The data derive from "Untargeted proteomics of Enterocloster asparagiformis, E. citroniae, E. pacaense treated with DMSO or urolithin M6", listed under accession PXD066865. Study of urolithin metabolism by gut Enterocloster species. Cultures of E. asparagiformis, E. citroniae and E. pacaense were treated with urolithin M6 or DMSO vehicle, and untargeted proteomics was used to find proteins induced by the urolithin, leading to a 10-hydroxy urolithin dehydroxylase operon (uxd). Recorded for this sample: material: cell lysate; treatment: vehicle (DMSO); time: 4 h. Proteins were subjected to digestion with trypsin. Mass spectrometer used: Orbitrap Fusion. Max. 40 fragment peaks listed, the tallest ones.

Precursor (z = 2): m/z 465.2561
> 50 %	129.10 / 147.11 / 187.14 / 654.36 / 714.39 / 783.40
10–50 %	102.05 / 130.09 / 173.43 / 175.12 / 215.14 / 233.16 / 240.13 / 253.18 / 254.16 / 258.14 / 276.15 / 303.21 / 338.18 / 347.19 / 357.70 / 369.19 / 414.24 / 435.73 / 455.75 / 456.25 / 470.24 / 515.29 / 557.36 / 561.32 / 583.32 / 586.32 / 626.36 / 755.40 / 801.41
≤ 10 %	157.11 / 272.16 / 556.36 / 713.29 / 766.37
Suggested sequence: RPDTLAEK
Probability: 0.99
PTMs: none | Chemical formula: C39H68N12O14 | Theoretical neutral mass: 928.4978 Da | Explained intensity: 67% | Bond coverage: 6 of 7 | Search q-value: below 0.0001 | Measured neutral mass: 928.498 Da | Order taken from the database: R1-P2
Ions assigned:
m/z 147.11: y1
m/z 276.15: y2
m/z 347.19: y3
m/z 561.32: y5
m/z 254.16: b2
m/z 369.19: b3
m/z 470.24: b4
m/z 583.32: b5
m/z 654.36: b6
m/z 783.40: b7
m/z 129.10: y1-H2O
m/z 130.09: y1-NH3
m/z 258.14: y2-H2O
m/z 272.16: y5-H2O++
m/z 755.40: y7-H2O
m/z 766.37: b7-NH3
m/z 626.36: a6
m/z 456.25: prec-H2O++
m/z 187.14: int TL-CO
m/z 215.14: int TL
m/z 102.05: imm. E